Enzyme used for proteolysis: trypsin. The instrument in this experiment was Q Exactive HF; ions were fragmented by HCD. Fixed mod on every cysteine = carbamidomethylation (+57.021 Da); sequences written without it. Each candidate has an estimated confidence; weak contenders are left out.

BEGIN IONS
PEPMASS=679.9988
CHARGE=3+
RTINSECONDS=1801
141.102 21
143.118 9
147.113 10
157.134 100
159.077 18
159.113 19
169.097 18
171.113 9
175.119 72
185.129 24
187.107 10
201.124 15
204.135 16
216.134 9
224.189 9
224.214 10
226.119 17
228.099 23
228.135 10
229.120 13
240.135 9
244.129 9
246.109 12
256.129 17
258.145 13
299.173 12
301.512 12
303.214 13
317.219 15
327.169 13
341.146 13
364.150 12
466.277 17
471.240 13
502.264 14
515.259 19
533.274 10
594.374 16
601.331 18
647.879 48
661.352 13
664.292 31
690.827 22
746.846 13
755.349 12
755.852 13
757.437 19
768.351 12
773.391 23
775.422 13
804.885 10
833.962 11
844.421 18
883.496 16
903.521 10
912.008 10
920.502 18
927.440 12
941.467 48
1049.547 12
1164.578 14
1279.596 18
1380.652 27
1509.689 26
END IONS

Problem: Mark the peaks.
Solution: 157.134 (a(2)), 175.119 (y(1)), 185.129 (b(2)), 226.119 (int. GSV-H2O), 228.099 (int. TGS-H2O), 244.129 (int. GSV), 246.109 (int. TGS), 303.214 (y(2)), 466.277 (y(3)), 594.374 (y(4)), 690.827 (y(10)^2), 755.349 (y(11)^2), 755.852 (y(11)^2+i), 757.437 (y(5)), 804.885 (y(12)^2), 920.502 (y(6)), 927.440 (y(15)^2), 1049.547 (y(7)), 1164.578 (y(8)), 1279.596 (y(9)), 1380.652 (y(10)), 1509.689 (y(11))

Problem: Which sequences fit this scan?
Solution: {"AITGSVETDDEYYKYKR": "99%"}

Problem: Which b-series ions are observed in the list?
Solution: b2.

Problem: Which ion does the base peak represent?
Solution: Identity of m/z 157.134: a(2) - the first 2 residues (AI), charge 1+, minus CO.

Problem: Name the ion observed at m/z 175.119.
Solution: At m/z 175.119 the ion is y(1), which denotes the last residue (R), charge 1+.